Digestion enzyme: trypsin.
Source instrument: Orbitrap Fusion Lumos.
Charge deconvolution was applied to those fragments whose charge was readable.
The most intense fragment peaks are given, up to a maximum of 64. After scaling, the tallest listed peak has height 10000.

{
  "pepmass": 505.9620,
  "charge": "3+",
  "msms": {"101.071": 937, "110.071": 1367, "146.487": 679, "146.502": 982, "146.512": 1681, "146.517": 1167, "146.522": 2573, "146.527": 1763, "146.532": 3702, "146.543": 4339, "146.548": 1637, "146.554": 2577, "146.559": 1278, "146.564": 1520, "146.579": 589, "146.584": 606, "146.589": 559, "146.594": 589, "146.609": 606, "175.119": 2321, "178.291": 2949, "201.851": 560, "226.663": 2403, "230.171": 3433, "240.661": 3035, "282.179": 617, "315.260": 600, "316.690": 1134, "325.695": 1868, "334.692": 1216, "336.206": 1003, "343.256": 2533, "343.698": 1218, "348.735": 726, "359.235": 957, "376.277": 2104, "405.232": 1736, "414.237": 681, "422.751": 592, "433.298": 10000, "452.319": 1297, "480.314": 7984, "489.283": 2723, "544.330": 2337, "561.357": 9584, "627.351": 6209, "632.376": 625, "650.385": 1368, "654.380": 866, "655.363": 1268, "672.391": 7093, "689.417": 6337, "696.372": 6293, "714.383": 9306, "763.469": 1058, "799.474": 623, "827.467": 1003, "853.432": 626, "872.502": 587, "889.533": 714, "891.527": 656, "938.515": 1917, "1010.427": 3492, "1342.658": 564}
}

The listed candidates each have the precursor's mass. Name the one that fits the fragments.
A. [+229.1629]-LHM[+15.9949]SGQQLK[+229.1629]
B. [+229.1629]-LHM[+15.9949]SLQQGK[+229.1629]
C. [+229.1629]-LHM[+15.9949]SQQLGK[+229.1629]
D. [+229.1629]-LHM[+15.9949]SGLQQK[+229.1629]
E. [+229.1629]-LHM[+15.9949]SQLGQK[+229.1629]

Candidate B: [+229.1629]-LHM[+15.9949]SLQQGK[+229.1629]. Matches (b and y ions) = 7 for A, 12 for B, 8 for C, 7 for D and 8 for E.

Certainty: confident, 99%
Peak annotations: immonium Q 101.07 | immonium H 110.07 | intact tag 230.17 | b2^2 240.66 | a1 315.26 | b1 343.26 | y1 376.28 | b5-18^2 405.23 | b5^2 414.24 | y2 433.30 | a2 452.32 | b2 480.31 | y3-17 544.33 | y3 561.36 | b3 627.35 | b4-64 650.39 | y4-17 672.39 | y4 689.42 | b4-18 696.37 | b4 714.38 | b5-64 763.47 | a5 799.47 | b5 827.47 | y6-17 872.50 | y6 889.53 | b6-64 891.53